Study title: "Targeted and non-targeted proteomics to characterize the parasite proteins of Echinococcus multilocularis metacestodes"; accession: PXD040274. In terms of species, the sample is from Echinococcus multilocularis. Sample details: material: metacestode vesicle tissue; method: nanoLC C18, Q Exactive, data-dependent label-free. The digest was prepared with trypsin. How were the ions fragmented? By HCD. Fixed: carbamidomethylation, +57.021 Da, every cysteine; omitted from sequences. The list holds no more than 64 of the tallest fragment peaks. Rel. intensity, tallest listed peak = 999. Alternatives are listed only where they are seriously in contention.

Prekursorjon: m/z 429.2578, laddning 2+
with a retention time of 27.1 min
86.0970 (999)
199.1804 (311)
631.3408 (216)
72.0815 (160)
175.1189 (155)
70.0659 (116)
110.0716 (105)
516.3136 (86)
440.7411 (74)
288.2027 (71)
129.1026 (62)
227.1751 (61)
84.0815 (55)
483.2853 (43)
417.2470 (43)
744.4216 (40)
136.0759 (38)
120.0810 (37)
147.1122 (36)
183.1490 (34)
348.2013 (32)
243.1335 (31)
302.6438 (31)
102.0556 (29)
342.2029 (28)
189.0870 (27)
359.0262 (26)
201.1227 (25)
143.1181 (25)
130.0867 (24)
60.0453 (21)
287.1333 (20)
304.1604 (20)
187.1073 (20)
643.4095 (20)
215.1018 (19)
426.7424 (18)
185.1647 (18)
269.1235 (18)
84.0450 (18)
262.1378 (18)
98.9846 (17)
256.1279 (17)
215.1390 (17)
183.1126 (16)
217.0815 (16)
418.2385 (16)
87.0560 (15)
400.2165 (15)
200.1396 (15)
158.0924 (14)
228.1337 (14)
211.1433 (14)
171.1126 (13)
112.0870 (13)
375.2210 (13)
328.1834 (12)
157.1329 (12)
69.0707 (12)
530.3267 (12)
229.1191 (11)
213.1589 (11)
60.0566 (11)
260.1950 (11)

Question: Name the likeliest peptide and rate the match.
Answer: LLDVIER, probability 99%

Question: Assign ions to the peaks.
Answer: 175.1189 = y1; 304.1604 = y2; 417.2470 = y3; 516.3136 = y4; 631.3408 = y5; 744.4216 = y6; 227.1751 = b2; 342.2029 = b3; 158.0924 = y1-NH3; 287.1333 = y2-NH3; 400.2165 = y3-NH3; 199.1804 = a2; 185.1647 = int(VI-CO); 187.1073 = int(DV-CO); 201.1227 = int(LD-CO); 213.1589 = int(VI); 215.1018 = int(DV); 215.1390 = int(IE-CO); 229.1191 = int(LD); 243.1335 = int(IE); 72.0815 = immonium V; 84.0450 = immonium E-H2O; 86.0970 = immonium L/I; 102.0556 = immonium E; 112.0870 = immonium R-NH3

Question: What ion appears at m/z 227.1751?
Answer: At m/z 227.1751 the ion is b2, which denotes the first 2 residues (LL), charge 1+.

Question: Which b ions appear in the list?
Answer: b2 and b3.

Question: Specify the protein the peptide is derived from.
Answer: RNA helicase (EmuJ_000098400, A0A087VY52), residues 322 to 328.

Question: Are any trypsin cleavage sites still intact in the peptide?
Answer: The peptide contains none.